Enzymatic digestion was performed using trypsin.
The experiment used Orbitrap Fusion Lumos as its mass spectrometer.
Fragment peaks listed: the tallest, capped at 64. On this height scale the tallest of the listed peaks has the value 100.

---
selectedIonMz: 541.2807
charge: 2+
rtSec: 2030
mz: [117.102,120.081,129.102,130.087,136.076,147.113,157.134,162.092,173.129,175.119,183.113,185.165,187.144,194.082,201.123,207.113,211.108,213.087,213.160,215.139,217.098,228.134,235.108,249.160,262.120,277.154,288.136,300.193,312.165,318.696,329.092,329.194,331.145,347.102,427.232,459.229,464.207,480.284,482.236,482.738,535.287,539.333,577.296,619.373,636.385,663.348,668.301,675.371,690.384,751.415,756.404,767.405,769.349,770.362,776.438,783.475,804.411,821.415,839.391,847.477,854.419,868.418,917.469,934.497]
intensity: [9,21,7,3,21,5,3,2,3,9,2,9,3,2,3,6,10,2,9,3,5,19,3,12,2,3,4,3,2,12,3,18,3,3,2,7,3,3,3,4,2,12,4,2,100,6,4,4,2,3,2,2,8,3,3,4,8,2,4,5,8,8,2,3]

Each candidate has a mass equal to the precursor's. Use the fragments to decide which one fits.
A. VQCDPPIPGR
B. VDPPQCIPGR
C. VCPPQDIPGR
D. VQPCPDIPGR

Select A (VQCDPPIPGR).

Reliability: confident, 99%
Assigned peaks: 175.119 [y1]; 211.108 [b2-NH3]; 213.087 [DP internal]; 228.134 [b2]; 312.165 [y3-NH3]; 318.696 [y6++]; 329.194 [y3]; 331.145 [b3]; 347.102 [QCD internal]; 482.738 [y9-H2O++]; 539.333 [y5]; 636.385 [y6]; 751.415 [y7]; 854.419 [y8]